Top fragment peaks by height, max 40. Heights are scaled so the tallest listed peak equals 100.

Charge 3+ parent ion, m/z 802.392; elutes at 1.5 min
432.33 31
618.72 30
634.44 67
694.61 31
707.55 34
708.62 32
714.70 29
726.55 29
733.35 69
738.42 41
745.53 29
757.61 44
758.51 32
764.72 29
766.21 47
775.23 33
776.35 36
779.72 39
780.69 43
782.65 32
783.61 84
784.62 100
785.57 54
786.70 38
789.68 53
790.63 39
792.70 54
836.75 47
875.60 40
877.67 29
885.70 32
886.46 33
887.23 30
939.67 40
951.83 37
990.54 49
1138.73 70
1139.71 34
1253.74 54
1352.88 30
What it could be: {"RPDLM(ox)IDGPLQYDAAVMADVAK": "20%", "RPDLMIDGP(ox)LQYDAAVMADVAK": "15%"}
Peak labels for the first candidate: y4 = 432.33 | y6 = 634.44 | y7 = 733.35 | y9 = 875.60 | y10 = 990.54 | y15^2 = 775.23 | b13^2 = 766.21 | b16^2 = 886.46 | b17^2 = 951.83 | b16-18^2 = 877.67

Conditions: Proteins were digested with trypsin. The instrument used was LTQ Orbitrap Velos. Fragment m/z values are accurate only to about 0.5.